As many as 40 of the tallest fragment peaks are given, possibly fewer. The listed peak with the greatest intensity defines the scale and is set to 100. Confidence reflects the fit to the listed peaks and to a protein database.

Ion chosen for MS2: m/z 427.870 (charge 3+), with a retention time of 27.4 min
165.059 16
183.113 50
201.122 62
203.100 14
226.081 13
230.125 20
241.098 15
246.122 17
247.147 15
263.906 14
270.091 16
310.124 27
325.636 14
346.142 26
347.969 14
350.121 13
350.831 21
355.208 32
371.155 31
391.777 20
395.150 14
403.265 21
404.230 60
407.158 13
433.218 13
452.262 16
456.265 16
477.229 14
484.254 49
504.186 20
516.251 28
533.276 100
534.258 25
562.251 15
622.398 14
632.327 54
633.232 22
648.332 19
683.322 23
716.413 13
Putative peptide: FMNQEVETQR
Confidence: good
Elemental formula: C53H84N16O19S
Intensity explained: 28%
Cleavages seen: 3 of 9
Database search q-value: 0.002
Residues whose order the peaks leave open: F1-E5, T8-R10
Ions assigned:
y3 404.230
b4-NH3 504.186
y4-NH3 516.251
y4 533.276
y5 632.327
b5-NH3 633.232

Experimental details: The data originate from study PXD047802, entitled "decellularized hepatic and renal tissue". Sample from Mus musculus. Proteins were proteolysed with trypsin. MS instrument: impact II.